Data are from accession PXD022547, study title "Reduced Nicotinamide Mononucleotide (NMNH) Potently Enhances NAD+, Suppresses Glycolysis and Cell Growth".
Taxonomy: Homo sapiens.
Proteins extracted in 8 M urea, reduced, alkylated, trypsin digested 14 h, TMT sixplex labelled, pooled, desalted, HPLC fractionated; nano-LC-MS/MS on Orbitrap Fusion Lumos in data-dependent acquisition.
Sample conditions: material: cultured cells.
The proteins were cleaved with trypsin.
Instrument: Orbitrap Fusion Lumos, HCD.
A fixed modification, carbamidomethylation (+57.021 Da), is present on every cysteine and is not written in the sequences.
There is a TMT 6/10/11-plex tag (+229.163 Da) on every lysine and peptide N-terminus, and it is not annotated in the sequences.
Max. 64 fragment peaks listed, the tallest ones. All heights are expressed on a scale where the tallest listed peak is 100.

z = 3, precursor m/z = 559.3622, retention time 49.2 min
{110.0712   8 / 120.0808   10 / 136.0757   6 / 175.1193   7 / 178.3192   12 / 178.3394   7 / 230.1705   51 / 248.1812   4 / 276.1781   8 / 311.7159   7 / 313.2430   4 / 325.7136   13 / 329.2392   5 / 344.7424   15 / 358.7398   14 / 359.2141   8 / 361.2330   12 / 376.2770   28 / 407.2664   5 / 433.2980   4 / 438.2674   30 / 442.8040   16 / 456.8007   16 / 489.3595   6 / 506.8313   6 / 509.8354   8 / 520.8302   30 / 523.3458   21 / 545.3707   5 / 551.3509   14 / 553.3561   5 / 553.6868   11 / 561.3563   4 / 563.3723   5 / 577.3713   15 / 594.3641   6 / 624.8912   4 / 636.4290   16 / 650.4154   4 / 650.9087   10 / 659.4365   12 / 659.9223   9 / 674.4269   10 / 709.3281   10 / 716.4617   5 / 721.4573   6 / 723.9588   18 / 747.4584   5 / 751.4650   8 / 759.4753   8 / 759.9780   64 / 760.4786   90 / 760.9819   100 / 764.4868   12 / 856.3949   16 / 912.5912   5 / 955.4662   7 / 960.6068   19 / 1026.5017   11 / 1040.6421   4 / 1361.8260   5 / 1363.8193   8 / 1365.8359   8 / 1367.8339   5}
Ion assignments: y1+ +K 376.2770 | y2+ +F 523.3458 | y3+ +L 636.4290 | y4+ +Q 764.4868 | y6+ +PV 960.6068 | y7++ +K 659.4365 | b1+ +E 359.2141 | b2++ +K 358.7398 | b3++ +P 407.2664 | b4+ +V 912.5912 | b4++ 456.8007 | b5+ +Q 1040.6421 | b5++ 520.8302 | b6++ +L 577.3713 | b7++ +F 650.9087 | y4-NH3+ 747.4584 | prec-H2O+++ 553.3561 | prec-NH3+++ 553.6868 | imm(F) 120.0808 | intact tag 230.1705
Assignment: EKPVQLFK
Conf.: confident, 99%
Precursor mass error: +0.4 ppm
Share of listed intensity explained: 33%
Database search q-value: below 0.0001
Species: Homo sapiens
Precursor neutral mass: 1675.065 Da
Order taken from the database: none
Probable second peptide in the scan: AHLVAVFNEYQR, charge 3, m/z 559.31; its peaks: y1+ 175.1193 | b2+ 438.2674 | b3+ 551.3509 | b4+ 650.4154 | y5+ 709.3281 | b5+ 721.4573 | y6+ 856.3949 | y7+ 955.4662 | y8+ 1026.5017